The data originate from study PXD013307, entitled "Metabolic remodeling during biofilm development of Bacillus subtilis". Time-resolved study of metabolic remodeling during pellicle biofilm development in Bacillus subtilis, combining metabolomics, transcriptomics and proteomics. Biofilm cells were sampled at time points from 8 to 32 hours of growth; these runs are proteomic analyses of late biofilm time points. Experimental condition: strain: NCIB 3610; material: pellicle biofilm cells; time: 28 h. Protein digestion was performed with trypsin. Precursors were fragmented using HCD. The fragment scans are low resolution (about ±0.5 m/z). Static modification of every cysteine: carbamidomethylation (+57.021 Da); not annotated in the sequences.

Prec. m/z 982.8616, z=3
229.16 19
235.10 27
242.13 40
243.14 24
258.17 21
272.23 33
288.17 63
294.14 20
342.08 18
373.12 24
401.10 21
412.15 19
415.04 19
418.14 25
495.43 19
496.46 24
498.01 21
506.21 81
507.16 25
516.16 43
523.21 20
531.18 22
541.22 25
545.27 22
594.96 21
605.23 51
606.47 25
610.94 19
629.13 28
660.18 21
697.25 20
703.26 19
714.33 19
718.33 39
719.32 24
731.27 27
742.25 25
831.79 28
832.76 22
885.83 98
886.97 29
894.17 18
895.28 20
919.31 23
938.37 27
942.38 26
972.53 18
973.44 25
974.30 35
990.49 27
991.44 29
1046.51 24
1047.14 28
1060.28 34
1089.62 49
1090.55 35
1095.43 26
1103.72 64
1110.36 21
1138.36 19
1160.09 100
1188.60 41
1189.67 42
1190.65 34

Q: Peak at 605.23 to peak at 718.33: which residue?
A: The two peaks differ by 113.10; this matches leucine or isoleucine (L/I), residue mass 113.08.

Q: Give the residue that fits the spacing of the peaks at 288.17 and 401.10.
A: A gap of 112.93 fits leucine or isoleucine (L/I), residue mass 113.08.

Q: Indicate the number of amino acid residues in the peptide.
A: The peptide is 25 residues long.

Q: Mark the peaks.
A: [(272.23, "y2+"), (288.17, "b3+"), (401.10, "b4+"), (506.21, "y4+"), (507.16, "y4+ isotope"), (516.16, "b5+"), (605.23, "y5+"), (629.13, "b6+"), (714.33, "a7+"), (718.33, "y6+"), (719.32, "y6+ isotope"), (742.25, "b7+"), (973.44, "y16++"), (1046.51, "y17++"), (1160.09, "y19++"), (1189.67, "y10+"), (1190.65, "y10+ isotope")]

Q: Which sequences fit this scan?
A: TADLDILLFNRENIETEQLIVPHPR, very strong, 99%

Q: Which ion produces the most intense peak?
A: You are looking at y19++ at m/z 1160.09, which corresponds to the last 19 residues (LLFNRENIETEQLIVPHPR), charge 2+.

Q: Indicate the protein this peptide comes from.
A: 2-amino-4-hydroxy-6-hydroxymethyldihydropteridine pyrophosphokinase (folK, P29252), residues 94 to 118.

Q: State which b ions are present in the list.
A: b3, b4, b5, b6 and b7.

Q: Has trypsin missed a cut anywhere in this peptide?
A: The peptide has 1, after R11.